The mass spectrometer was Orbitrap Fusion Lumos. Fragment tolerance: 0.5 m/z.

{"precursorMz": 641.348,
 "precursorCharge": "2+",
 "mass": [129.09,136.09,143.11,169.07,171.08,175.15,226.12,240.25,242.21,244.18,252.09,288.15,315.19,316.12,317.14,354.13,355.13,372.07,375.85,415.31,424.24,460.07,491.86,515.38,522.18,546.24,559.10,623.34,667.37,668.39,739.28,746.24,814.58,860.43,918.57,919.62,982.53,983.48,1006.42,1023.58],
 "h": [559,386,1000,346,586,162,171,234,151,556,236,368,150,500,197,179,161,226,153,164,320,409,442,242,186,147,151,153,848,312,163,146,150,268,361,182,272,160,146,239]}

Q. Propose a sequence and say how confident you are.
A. AVEPAM[Oxidation]PVVQPK
Match confidence: confident, 99%

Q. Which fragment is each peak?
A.
y2+ 244.18
y3+ 372.07
y6+ 667.37
y9+ 982.53
y9++ 491.86
b2+ 171.08
y1-H2O+ 129.09
y2-H2O+ 226.12
y3-H2O+ 354.13
a2+ 143.11
y6+ 13C 668.39
y9+ 13C 983.48

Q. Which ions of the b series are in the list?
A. b2.